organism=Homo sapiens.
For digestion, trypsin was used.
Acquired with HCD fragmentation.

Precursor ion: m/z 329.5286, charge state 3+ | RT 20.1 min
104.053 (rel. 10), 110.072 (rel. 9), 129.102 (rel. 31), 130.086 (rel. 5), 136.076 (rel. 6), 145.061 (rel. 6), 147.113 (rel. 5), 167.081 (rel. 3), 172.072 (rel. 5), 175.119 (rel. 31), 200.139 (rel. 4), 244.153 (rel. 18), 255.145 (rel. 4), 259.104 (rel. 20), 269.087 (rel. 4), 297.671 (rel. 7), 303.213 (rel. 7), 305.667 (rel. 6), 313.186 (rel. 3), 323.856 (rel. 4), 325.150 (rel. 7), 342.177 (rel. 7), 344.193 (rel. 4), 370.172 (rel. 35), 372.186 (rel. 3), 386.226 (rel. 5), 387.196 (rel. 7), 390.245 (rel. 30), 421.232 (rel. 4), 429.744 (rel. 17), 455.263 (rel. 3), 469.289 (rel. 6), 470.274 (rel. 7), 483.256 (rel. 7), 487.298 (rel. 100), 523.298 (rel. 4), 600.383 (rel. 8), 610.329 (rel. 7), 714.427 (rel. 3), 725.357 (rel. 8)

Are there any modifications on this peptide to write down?
No.

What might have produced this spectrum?
KSGNLPSKR
ID confidence: 99%
Could also be: -

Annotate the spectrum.
487.298: y4+
370.172: b4-NH3+
175.119: y1+
390.245: y3+
259.104: internal SGN
244.153: y4++
429.744: y8++
600.383: y5+
387.196: b4+
470.274: y4-NH3+
303.213: y2+
483.256: b5-NH3+
469.289: y4-H2O+
145.061: internal SG
386.226: y7++
172.072: internal GN
421.232: y8-NH3++
255.145: b3-H2O+
323.856: p-NH3+++
372.186: internal SGNL
313.186: internal PSK
714.427: y6+

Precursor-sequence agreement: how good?
The m/z calculates to 329.5296, so the error is -2.9 ppm.